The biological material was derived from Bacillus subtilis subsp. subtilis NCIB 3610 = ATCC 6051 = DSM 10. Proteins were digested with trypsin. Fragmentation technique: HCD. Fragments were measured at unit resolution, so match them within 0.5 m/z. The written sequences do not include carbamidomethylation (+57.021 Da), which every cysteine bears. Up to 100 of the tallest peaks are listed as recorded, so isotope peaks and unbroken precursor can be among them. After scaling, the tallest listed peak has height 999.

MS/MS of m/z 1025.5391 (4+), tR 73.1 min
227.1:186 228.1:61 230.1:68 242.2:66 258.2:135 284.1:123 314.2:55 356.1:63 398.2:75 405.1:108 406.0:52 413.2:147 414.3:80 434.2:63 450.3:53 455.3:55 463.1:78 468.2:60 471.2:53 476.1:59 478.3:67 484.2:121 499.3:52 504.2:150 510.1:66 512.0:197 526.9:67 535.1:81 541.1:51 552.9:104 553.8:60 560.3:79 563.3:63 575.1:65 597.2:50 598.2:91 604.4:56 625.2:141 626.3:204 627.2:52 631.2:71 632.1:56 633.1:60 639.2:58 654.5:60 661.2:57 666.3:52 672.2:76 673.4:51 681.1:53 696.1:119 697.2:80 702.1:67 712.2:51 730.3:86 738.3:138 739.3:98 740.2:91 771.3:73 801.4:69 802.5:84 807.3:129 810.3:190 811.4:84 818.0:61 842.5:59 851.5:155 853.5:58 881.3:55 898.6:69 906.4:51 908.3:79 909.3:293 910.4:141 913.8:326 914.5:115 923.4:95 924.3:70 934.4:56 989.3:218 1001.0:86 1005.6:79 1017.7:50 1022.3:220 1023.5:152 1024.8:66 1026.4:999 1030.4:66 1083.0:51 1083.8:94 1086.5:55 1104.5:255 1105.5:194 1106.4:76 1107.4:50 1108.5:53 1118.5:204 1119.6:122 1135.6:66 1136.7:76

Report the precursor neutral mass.
That works out to 4098.127 Da: (m/z − 1.00728) × 4.

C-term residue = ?
K (lysine).

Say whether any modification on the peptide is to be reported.
Negative.

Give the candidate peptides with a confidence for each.
AIVNPGEEVIIPEPCFVAYDALVSLAGGIPVHVHTTADK
Estimated probability: 99%

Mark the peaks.
| m/z | ion |
|---|---|
| 909.3 | b9 |
| 1104.5 | y10 |
| 1022.3 | b10 |
| 1118.5 | b11-NH3 or y22²⁺ |
| 1105.5 | y10+i |
| 810.3 | b8 |
| 851.5 | y17²⁺ |
| 504.2 | y9²⁺ |
| 910.4 | b9+i |
| 284.1 | b3 |
| 552.9 | y10²⁺ |
| 1001.0 | y20²⁺ |
| 811.4 | b8+i |
| 535.1 | y5 |
| 908.3 | y8 |
| 672.2 | y6 |
| 398.2 | b4 |
| 771.3 | y7 |
| 1135.6 | b11 |
| 434.2 | y4 |
| 1086.5 | y10-H2O |
| 1083.0 | y21²⁺ |